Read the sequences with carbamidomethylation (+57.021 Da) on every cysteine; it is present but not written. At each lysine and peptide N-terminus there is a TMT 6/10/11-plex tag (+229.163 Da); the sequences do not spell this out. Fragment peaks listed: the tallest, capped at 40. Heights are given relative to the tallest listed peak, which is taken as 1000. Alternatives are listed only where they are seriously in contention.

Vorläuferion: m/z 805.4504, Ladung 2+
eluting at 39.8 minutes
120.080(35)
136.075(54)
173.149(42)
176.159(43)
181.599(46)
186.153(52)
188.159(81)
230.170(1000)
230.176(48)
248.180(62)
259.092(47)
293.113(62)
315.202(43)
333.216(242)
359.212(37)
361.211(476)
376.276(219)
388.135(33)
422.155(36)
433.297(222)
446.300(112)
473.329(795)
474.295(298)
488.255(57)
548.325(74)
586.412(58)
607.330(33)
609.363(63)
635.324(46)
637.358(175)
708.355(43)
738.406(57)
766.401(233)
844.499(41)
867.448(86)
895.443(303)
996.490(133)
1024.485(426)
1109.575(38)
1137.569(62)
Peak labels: {"230.170": "cleaved tag", "473.329": "y2", "361.211": "b1", "1024.485": "b6", "895.443": "b5", "474.295": "b2", "333.216": "a1", "766.401": "b4", "376.276": "y1", "637.358": "b3", "996.490": "a6", "446.300": "a2", "867.448": "a5", "609.363": "a3", "293.113": "internal-YE", "1137.569": "b7", "586.412": "y3", "738.406": "a4", "136.075": "Imm-Y", "259.092": "internal-EE", "844.499": "y5", "1109.575": "a7", "422.155": "internal-YEE", "388.135": "internal-EEE"}
Candidates, best first:
#1 MLYEEEIPK - 99%
Theoretical neutral mass: 1608.8839 Da
Error: +1.5 ppm
Explained intensity: 84%
Bonds covered: 8 of 8
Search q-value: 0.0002
Protein: Protein phosphatase 1 regulatory subunit (Ppp1r12b, A6ICC9)
Position in protein: 338-346

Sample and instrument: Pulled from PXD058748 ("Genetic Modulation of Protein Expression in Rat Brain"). The biological source of the sample is Rattus norvegicus. Protein cleavage by trypsin. MS2 spectra: HCD, acquired on Orbitrap Fusion.